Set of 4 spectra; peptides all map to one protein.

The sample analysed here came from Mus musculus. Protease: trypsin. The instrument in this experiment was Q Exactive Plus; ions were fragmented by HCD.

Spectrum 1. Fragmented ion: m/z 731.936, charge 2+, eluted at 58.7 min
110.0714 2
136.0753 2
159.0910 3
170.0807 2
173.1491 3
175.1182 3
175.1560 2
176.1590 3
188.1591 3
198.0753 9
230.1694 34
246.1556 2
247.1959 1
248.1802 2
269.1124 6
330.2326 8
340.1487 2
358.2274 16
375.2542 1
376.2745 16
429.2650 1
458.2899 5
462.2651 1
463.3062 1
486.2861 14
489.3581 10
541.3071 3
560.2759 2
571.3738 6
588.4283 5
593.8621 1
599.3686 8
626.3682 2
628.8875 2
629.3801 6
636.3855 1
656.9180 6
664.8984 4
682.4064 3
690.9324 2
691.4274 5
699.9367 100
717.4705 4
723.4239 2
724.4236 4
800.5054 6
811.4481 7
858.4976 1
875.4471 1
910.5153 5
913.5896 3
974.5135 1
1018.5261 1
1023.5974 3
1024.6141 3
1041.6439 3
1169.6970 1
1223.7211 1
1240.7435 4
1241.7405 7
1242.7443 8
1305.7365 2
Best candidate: [TMT6plex]-QQLM[Oxidation]EVLK[TMT6plex] - 0.99
Ion assignments:
- precursor-CH4SO 2+, 699.9367
- tag ion, 230.1694
- y1, 376.2745
- b1, 358.2274
- b2, 486.2861
- y2, 489.3581
- a1, 330.2326
- b3, 599.3686
- b5-CH4SO, 811.4481
- y5-CH4SO, 800.5054
- a3, 571.3738
- y3, 588.4283
- b6-CH4SO, 910.5153
- a2, 458.2899
- y4, 717.4705
- b7-CH4SO, 1023.5974
- b4-CH4SO, 682.4064
- y7-CH4SO, 1041.6439
- y6-CH4SO, 913.5896
- precursor-NH3 2+, 723.4239
- b5, 875.4471
- b6, 974.5135

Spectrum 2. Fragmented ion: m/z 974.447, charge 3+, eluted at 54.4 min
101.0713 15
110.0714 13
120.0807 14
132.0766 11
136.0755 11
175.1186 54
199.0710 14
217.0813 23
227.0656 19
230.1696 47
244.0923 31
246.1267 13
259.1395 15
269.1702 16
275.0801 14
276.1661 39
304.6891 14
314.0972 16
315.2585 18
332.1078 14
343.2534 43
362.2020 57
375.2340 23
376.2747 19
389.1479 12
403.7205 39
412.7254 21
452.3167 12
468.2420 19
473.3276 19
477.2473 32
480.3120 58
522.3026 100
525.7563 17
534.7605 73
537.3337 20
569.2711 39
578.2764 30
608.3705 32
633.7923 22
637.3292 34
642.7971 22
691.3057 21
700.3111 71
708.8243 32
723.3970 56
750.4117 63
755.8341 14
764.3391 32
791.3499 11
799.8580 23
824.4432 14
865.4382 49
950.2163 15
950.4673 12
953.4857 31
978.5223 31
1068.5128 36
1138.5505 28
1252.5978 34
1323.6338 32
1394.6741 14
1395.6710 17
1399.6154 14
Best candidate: [TMT6plex]-LHGADTEDSEDQAANC[Carbamidomethyl]LDLDFVTR - 0.99
Ion assignments:
- y4, 522.3026
- b8 2+, 534.7605
- b11 2+, 700.3111
- y6, 750.4117
- b2, 480.3120
- b5 2+, 362.2020
- b5, 723.3970
- y1, 175.1186
- y7, 865.4382
- tag ion, 230.1696
- b1, 343.2534
- b9-H2O 2+, 569.2711
- y2, 276.1661
- b6-H2O 2+, 403.7205
- b8, 1068.5128
- y10, 1252.5978
- y5, 637.3292
- b12 2+, 764.3391
- b4, 608.3705
- y11, 1323.6338
- b7 2+, 477.2473
- internal DQ, 244.0923
- b7, 953.4857
- y8, 978.5223
- b9 2+, 578.2764
- y9, 1138.5505
- y3, 375.2340
- b13 2+, 799.8580
- internal DT, 217.0813
- b10-H2O 2+, 633.7923
- b10 2+, 642.7971
- b11-H2O 2+, 691.3057
- b6 2+, 412.7254
- b3, 537.3337
- b7-H2O 2+, 468.2420
- a1, 315.2585
- b8-H2O 2+, 525.7563
- y12 iso1, 1395.6710
- internal EDS-H2O, 314.0972
- b3 2+, 269.1702
- immonium Q, 101.0713
- y2-NH3, 259.1395
- b11, 1399.6154
- b12-NH3 2+, 755.8341
- y12, 1394.6741
- internal DT-H2O, 199.0710
- b6, 824.4432
- immonium F, 120.0807
- b4 2+, 304.6891
- internal NC[Carbamidomethyl], 275.0801
- internal EDS, 332.1078
- immonium H, 110.0714
- a2, 452.3167
- internal C[Carbamidomethyl]LD, 389.1479
- b13-NH3 2+, 791.3499

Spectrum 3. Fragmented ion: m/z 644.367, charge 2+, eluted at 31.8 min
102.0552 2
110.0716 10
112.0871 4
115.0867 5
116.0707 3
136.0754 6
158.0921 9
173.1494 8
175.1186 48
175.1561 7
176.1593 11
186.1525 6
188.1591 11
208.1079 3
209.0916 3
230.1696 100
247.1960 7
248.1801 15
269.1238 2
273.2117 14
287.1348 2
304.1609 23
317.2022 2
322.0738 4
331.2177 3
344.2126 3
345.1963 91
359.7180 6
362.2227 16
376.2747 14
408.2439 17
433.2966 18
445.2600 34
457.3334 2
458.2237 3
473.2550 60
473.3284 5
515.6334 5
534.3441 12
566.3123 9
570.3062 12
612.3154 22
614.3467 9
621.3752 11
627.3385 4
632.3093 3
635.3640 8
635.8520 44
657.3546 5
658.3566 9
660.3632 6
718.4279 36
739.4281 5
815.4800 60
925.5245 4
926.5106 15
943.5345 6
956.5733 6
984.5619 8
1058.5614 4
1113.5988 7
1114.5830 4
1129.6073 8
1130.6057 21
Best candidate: [TMT6plex]-DQPPSTGK[TMT6plex] - 0.99
Ion assignments:
- tag ion, 230.1696
- b1, 345.1963
- b2, 473.2550
- y6, 815.4800
- precursor-NH3 2+, 635.8520
- y5, 718.4279
- a2, 445.2600
- y2, 433.2966
- y6 2+, 408.2439
- y7-NH3, 926.5106
- y1, 376.2747
- y3, 534.3441
- b3, 570.3062
- y4, 621.3752
- precursor-H2O 2+, 635.3640
- y5 2+, 359.7180
- y7, 943.5345
- y7-H2O, 925.5245
- a1, 317.2022

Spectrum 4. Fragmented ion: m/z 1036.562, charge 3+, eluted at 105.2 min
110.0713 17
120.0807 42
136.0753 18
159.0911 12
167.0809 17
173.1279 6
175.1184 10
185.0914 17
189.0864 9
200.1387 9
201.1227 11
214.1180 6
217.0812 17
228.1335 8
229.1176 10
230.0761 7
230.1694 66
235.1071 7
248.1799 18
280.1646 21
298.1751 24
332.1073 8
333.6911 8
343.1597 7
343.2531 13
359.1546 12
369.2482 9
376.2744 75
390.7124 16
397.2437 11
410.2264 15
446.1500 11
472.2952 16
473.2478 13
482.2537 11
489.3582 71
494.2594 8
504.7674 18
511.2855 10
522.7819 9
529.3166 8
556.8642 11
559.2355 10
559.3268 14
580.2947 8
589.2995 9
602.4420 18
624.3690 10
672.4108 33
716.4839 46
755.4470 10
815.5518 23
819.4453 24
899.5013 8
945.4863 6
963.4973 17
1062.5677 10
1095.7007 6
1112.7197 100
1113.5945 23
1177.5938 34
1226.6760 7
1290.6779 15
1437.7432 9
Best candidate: [TMT6plex]-LESLM[Oxidation]GSVDLFSEDNIPSLVNILK[TMT6plex] - 0.99
Ion assignments:
- y8, 1112.7197
- y1, 376.2744
- y2, 489.3582
- tag ion, 230.1694
- y4, 716.4839
- immonium F, 120.0807
- b9, 1177.5938
- b4, 672.4108
- internal IPS, 298.1751
- b5, 819.4453
- y5, 815.5518
- b9-CH4SO, 1113.5945
- internal IPS-H2O, 280.1646
- y3, 602.4420
- internal PS, 185.0914
- internal PS-H2O, 167.0809
- internal ES, 217.0812
- b7, 963.4973
- b2, 472.2952
- b10, 1290.6779
- b3, 559.3268
- b1, 343.2531
- internal GSVD, 359.1546
- internal SL, 201.1227
- internal SEDN, 446.1500
- internal PSLV, 397.2437
- y8 2+, 556.8642
- b8, 1062.5677
- internal PSLVN, 511.2855
- internal DL, 229.1176
- b5-CH4SO, 755.4470
- internal PSLVNI, 624.3690
- internal ES-CO, 189.0864
- internal NI-CO, 200.1387
- b11, 1437.7432
- b7-CH4SO, 899.5013
- internal NI, 228.1335
- internal SED, 332.1073
- internal DN, 230.0761
- internal DNI, 343.1597
- internal FS, 235.1071
- b10-CH4SO, 1226.6760
- b7-H2O, 945.4863
- internal SL-CO, 173.1279
- internal VN, 214.1180
- y8-NH3, 1095.7007

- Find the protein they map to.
  Myb-binding protein 1A (Mybbp1a, Q7TPV4).

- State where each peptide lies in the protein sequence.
  LESLMGSVDLFSEDNIPSLVNILK (227-250), QQLMEVLK (757-764), LHGADTEDSEDQAANCLDLDFVTR (948-971), DQPPSTGK (1215-1222).

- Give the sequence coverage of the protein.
  64 of 1344 residues, which is 5%.